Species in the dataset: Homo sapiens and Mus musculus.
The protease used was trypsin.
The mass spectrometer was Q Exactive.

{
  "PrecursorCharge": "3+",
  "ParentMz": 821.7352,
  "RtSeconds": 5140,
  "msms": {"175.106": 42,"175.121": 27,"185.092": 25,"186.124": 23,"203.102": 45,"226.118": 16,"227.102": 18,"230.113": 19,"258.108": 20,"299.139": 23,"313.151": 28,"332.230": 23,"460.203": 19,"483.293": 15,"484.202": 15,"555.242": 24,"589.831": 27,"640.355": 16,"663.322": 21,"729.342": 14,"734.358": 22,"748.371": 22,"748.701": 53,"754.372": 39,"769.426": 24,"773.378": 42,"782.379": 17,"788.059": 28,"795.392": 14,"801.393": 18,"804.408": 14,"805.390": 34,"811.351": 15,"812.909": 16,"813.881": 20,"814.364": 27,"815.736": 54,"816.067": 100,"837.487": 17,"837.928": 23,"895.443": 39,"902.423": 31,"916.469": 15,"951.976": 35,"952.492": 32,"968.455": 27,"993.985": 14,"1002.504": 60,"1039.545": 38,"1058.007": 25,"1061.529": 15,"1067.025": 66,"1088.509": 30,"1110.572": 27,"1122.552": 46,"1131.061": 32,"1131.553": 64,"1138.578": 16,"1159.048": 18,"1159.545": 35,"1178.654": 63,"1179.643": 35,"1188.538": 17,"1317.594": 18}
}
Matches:
1. TTQETIDKTANQASDTFSGIGKK and a sodium ion in place of a proton (+21.982 Da), position not fixed by the fragments (prob. 0.90)
From protein: Adipogenesis regulatory factor (ADIRF, Q15847); Position in protein: 49-71; Species: Homo sapiens
Assignments: 332.23 [y(3)] | 837.49 [y(8)] | 952.49 [y(9)] | 1039.55 [y(10)] | 1110.57 [y(11)] | 895.44 [y(17)^2+] | 951.98 [y(18)^2+] | 1002.50 [y(19)^2+] | 1067.03 [y(20)^2+] | 1131.06 [y(21)^2+] | 788.06 [y(22)^3+] | 203.10 [b(2)] | 460.20 [b(4)] | 811.35 [b(7)] | 813.88 [b(15)^2+] | 1159.05 [b(22)^2+] | 754.37 [y(15)-NH3^2+] | 993.99 [y(19)-NH3^2+] | 1058.01 [y(20)-H2O^2+] | 1122.55 [y(21)-NH3^2+] | 185.09 [b(2)-H2O] | 313.15 [b(3)-H2O] | 175.11 [a(2)] | 815.74 [precursor-H2O^3+] | 816.07 [precursor-NH3^3+] | 186.12 [int. GK] | 230.11 [int. TQ] | 258.11 [int. QE] | 1131.55 [y(21)^2+ M+1] | 1159.55 [b(22)^2+ M+1]